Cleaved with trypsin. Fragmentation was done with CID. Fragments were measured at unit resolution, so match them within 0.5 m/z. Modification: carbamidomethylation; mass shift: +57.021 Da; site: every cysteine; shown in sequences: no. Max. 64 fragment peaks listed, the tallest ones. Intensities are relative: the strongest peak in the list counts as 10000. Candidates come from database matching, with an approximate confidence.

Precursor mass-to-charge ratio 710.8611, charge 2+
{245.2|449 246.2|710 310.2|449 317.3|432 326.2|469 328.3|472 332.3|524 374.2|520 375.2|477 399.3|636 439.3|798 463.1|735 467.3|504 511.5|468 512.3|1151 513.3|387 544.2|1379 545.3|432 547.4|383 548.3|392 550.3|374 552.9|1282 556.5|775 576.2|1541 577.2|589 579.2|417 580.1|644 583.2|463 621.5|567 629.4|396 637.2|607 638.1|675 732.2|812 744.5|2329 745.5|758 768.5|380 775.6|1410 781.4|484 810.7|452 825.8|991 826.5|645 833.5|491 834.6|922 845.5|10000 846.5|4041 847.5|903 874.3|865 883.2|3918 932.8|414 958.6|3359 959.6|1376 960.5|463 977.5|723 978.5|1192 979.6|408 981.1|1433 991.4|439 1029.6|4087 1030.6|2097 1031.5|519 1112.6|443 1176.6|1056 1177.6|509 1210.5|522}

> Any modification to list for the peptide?
Yes, list oxidation on M1 and oxidation on M3.

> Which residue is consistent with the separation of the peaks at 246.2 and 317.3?
The gap amounts to 71.1; the matching residue is alanine (A) at residue mass 71.0.

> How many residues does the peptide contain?
Residue count: 13.

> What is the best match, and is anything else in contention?
- M(+15.99)PM(+15.99)AITAENLAVK (prob. 99%)

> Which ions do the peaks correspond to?
845.5 is y8 | 1029.6 is y10 | 846.5 is y8+i | 958.6 is y9 | 744.5 is y7 | 1030.6 is y10+i | 576.2 is b5 | 544.2 is y5 | 959.6 is y9+i | 1176.6 is y11 | 745.5 is y7+i | 463.1 is b4 | 246.2 is y2 | 577.2 is b5+i | 374.2 is b3-H2O | 1177.6 is y11+i | 245.2 is b2 | 991.4 is b9 | 545.3 is y5+i | 317.3 is y3 | 548.3 is a5

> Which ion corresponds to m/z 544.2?
That peak, m/z 544.2, is y5: the last 5 residues (NLAVK), charge 1+.